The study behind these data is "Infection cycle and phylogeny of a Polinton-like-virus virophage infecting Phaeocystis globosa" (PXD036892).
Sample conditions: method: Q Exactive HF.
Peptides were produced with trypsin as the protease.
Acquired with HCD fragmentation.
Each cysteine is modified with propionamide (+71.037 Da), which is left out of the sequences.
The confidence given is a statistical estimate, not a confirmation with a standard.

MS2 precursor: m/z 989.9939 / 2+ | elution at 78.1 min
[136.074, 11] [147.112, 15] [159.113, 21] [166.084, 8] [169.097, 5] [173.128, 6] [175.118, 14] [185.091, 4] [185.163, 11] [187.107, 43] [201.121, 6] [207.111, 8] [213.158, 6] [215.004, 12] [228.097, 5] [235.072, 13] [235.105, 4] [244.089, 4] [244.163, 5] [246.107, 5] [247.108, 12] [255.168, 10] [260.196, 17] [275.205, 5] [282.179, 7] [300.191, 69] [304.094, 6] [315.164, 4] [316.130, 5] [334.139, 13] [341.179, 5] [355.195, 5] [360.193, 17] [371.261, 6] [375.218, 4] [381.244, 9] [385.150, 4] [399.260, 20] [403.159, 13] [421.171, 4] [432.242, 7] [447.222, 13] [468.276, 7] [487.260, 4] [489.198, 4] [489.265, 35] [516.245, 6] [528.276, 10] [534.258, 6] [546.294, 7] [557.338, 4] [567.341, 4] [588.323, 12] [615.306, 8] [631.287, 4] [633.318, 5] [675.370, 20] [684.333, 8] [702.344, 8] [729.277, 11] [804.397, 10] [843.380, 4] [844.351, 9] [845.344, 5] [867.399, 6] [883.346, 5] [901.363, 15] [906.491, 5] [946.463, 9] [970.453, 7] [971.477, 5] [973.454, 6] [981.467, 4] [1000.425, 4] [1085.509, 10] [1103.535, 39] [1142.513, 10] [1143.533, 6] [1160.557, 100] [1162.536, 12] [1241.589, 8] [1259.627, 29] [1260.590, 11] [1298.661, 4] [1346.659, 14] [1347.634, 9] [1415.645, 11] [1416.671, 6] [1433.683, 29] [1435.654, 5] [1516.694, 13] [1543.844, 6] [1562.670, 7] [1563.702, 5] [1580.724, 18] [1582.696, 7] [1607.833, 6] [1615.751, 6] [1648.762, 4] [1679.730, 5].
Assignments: 147.112 y1; 260.196 y2; 375.218 y3; 432.242 y4; 489.265 y5; 675.370 y7; 804.397 y8; 1103.535 y10; 1160.557 y11; 1259.627 y12; 1346.659 y13; 1433.683 y14; 1580.724 y15; 946.463 y18^2; 187.107 b2; 300.191 b3; 399.260 b4; 546.294 b5; 633.318 b6; 1085.509 y10-18; 1143.533 y11-17; 1416.671 y14-17; 1563.702 y15-17; 169.097 b2-18; 282.179 b3-18; 381.244 b4-18; 702.344 b7-18; 159.113 a2; 981.467 parent-17^2; 185.163 internal VL-28; 213.158 internal VL; 235.072 internal M[Oxidation]S; 316.130 internal VM[Oxidation]S-18; 334.139 internal VM[Oxidation]S; 341.179 internal SVGP; 360.193 internal LVM[Oxidation]; 421.171 internal VM[Oxidation]SS
Peptide candidates: {"SVLVM[Oxidation]SSVGPW[Oxidation]ESVGGDIK": 0.60, "SVLVM[Oxidation]SSVGP[Oxidation]WESVGGDIK": 0.15}
The peaks do not settle the modification site.